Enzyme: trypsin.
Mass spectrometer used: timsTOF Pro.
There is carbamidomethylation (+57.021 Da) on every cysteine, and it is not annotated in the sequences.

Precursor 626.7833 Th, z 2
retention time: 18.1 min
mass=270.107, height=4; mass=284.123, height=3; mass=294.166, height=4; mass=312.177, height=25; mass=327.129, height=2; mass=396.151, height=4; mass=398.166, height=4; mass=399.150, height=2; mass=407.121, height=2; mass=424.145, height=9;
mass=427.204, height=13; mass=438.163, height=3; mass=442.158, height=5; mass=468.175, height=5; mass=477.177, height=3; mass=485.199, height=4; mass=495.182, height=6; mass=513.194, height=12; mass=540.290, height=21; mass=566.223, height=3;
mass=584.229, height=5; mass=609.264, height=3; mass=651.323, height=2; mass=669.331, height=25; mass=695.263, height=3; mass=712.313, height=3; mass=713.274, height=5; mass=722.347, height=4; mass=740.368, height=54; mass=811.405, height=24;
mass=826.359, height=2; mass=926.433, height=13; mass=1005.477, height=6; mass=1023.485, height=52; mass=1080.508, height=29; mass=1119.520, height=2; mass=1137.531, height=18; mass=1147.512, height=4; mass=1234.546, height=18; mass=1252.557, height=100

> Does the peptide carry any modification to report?
No modifications to list.

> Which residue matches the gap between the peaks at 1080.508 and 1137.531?
For a gap of 57.023, the match is glycine (G), with residue mass 57.021.

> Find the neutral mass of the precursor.
With 1.00728 as the proton mass, (m/z − 1.00728) × 2 = 1251.552 Da.

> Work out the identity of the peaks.
270.107  int(GPD)
284.123  int(PDA)
294.166  y_2-H2O
312.177  y_2
327.129  b_4
424.145  b_5-H2O
427.204  y_3
442.158  b_5
485.199  a_6
495.182  b_6-H2O
513.194  b_6
540.290  y_4
566.223  b_7-H2O
584.229  b_7
651.323  y_5-H2O
669.331  y_5
695.263  b_8-H2O
713.274  b_8
740.368  y_6
811.405  y_7
826.359  b_9
926.433  y_8
1005.477  y_9-H2O
1023.485  y_9
1080.508  y_10
1119.520  y_11-H2O
1137.531  y_11
1252.557  parent

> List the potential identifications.
  DGGPDAAEIDHR	very high, 99%

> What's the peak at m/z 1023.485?
mz=1023.485; ion=y_9; description=the last 9 residues (PDAAEIDHR), charge 1+